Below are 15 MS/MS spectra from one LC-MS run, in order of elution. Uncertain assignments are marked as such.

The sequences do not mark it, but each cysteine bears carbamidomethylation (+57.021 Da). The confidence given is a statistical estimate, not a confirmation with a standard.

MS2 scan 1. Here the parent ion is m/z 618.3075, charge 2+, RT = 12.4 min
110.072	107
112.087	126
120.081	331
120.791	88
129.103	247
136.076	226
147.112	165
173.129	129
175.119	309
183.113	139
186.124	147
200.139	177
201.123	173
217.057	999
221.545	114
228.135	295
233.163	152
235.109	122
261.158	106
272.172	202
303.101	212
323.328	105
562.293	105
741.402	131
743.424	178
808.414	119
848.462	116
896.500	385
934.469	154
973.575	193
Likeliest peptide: no reliable match

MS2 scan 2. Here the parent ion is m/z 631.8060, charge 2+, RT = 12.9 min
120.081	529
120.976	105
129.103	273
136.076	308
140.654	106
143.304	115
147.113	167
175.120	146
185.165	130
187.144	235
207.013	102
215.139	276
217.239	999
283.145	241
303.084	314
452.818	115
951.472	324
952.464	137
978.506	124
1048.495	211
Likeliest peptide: no confident match

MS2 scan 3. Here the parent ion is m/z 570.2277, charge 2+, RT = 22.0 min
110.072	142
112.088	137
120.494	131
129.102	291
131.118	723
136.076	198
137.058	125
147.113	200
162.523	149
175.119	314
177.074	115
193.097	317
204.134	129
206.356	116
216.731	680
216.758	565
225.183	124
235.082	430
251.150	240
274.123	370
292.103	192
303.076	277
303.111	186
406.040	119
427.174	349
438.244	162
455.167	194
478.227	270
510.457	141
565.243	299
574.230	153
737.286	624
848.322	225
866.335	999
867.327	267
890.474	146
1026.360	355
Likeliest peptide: LCEGDTECR [fairly high, 95%]
Ion assignments: imm R-NH3 at 112.088 | y(1) at 175.119 | b(2) at 274.123 | y(4) at 565.243 | y(6) at 737.286 | y(7)-H2O at 848.322 | y(7) at 866.335 | y(8) at 1026.360

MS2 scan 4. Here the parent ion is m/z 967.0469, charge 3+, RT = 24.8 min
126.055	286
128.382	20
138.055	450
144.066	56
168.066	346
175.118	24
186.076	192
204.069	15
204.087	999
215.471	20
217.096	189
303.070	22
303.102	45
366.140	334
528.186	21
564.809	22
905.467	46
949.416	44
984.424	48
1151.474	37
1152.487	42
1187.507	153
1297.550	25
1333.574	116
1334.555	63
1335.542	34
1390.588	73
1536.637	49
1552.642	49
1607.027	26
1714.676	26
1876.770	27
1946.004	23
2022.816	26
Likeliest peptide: unknown

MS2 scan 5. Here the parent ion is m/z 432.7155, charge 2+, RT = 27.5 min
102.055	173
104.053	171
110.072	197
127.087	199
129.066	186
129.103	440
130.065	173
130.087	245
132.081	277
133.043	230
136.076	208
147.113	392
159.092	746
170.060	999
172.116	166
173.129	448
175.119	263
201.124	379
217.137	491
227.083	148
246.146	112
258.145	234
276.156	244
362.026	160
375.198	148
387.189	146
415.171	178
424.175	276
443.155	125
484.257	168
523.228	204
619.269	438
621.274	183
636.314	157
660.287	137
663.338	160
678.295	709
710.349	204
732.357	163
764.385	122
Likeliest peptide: EVICTSR [low, 60%] / GPPEPPDR [very low, 10%]
Ion assignments for the leading candidate: a(1) at 102.055 | imm C(cam) at 133.043 | y(1) at 175.119 | a(2) at 201.124 | y(4) at 523.228 | y(5) at 636.314

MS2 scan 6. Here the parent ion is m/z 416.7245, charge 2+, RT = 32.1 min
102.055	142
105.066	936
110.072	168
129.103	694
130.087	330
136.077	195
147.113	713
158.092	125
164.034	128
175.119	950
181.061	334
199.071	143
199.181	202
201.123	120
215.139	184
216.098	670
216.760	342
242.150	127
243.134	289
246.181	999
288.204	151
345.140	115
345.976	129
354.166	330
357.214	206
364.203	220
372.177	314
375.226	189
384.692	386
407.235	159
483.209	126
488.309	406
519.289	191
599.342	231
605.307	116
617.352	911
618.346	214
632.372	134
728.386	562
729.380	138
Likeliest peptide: SQELEVK [fairly high, 90%]
Ion assignments: imm E at 102.055 | y(1)-H2O at 129.103 | y(1)-NH3 at 130.087 | y(1) at 147.113 | b(2)-NH3 at 199.071 | EL-CO internal at 215.139 | b(2) at 216.098 | EL internal at 243.134 | y(2) at 246.181 | b(3) at 345.140 | ELE-H2O internal at 354.166 | y(3)-H2O at 357.214 | y(6)-H2O^2 at 364.203 | ELE internal at 372.177 | y(3) at 375.226 | y(4) at 488.309 | y(5)-H2O at 599.342 | y(5) at 617.352 | y(6)-NH3 at 728.386

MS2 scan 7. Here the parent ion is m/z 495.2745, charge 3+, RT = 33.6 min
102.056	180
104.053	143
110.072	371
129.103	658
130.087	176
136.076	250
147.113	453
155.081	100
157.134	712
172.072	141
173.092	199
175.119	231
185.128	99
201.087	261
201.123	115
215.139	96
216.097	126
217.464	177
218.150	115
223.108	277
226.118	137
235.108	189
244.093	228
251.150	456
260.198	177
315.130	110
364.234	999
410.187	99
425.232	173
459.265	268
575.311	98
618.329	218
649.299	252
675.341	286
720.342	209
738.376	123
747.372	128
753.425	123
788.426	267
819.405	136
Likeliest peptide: unassigned

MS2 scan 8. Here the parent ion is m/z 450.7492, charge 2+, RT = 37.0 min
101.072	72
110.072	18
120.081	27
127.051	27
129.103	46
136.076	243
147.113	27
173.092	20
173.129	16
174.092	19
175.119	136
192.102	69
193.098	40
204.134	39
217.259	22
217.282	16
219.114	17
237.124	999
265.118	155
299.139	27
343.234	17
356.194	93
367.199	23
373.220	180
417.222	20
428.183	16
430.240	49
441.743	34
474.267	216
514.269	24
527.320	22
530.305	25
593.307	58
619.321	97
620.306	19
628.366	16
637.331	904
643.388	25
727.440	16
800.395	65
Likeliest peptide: QELLNQR [medium, 75%]
Ion assignments: a(1) at 101.072 | y(1) at 175.119 | y(3) at 417.222 | prec-H2O^2 at 441.743 | y(4) at 530.305 | y(5) at 643.388

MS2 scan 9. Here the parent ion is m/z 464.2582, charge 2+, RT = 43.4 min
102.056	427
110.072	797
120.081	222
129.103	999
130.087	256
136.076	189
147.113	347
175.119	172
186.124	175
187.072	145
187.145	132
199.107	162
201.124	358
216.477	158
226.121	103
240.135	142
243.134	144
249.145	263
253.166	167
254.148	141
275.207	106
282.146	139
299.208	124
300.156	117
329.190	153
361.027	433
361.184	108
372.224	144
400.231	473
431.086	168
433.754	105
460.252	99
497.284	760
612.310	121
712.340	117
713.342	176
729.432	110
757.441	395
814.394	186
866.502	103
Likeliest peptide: no peptide assigned

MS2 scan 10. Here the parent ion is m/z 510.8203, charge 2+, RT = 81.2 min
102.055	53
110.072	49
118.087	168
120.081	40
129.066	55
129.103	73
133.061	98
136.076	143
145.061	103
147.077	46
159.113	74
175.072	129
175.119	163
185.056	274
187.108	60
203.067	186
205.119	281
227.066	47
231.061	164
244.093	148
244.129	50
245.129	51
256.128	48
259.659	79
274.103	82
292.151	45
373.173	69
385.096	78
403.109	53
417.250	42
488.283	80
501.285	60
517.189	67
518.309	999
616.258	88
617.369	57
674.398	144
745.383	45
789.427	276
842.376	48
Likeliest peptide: no peptide assigned

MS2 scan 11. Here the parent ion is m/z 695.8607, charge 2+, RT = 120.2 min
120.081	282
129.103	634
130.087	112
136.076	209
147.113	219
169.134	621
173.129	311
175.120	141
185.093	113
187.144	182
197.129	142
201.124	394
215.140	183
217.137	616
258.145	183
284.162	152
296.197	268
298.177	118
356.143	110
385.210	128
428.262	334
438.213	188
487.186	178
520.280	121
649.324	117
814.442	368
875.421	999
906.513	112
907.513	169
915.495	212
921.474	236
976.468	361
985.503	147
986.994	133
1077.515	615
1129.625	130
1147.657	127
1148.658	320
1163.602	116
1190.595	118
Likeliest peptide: no reliable match

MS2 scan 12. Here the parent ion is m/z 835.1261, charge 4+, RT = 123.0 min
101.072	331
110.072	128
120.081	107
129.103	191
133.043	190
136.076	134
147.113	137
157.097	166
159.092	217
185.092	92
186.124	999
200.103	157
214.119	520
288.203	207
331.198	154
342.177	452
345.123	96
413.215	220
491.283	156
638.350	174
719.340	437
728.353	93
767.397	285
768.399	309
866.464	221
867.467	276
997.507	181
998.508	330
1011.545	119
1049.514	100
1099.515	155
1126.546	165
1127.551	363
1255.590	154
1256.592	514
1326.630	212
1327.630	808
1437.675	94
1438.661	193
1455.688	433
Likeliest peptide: no confident match
A peptide near this m/z would explain some peaks: NVQAEEMVEFSSGLK/2 at m/z 834.40, with y(1) at 147.113 | b(2) at 214.119 | b(3) at 342.177 | b(4) at 413.215 | y(5) at 491.283 | y(6) at 638.350 | y(7) at 767.397 | y(8) at 866.464 | y(9) at 997.507 | y(10) at 1126.546 | y(11) at 1255.590 | y(12) at 1326.630

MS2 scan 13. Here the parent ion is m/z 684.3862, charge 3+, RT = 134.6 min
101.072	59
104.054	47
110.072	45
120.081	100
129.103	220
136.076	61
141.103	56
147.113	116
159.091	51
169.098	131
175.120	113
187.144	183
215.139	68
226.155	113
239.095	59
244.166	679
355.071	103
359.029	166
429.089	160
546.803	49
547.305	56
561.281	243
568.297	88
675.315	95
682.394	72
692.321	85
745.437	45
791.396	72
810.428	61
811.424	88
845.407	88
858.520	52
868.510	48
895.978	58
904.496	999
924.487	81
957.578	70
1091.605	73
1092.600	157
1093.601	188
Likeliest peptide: unassigned

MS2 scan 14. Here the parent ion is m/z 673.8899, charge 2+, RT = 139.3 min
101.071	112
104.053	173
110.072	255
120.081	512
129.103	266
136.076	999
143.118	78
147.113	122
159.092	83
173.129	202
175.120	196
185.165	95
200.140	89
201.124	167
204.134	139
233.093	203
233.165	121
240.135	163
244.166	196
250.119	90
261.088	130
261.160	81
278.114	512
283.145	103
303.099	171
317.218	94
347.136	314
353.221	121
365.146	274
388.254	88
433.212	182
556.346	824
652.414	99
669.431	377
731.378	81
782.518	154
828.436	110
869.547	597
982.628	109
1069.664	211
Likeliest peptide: unidentified

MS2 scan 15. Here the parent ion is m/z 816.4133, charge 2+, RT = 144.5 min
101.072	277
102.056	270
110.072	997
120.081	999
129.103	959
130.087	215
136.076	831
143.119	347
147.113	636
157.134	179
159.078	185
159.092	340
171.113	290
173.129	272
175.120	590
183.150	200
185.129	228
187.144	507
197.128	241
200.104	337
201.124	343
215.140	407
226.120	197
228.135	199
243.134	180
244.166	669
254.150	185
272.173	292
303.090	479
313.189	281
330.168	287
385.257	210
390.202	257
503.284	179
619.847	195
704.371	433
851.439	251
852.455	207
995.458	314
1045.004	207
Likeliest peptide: unknown

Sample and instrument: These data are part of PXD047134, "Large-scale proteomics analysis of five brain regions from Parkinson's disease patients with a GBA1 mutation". In terms of species, the sample is from Homo sapiens. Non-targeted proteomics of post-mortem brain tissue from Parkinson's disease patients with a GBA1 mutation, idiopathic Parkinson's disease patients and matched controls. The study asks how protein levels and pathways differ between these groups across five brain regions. Tissue lysed in 5% SDS, S-Trap digestion with trypsin, nanoUPLC C18 (T3 HSS) 150 min gradient, Q Exactive HFX, data-dependent acquisition Top20. The sample: material: brain tissue; clinical group: idiopathic Parkinson's disease. Proteins were digested with trypsin. Fragmentation was done with HCD.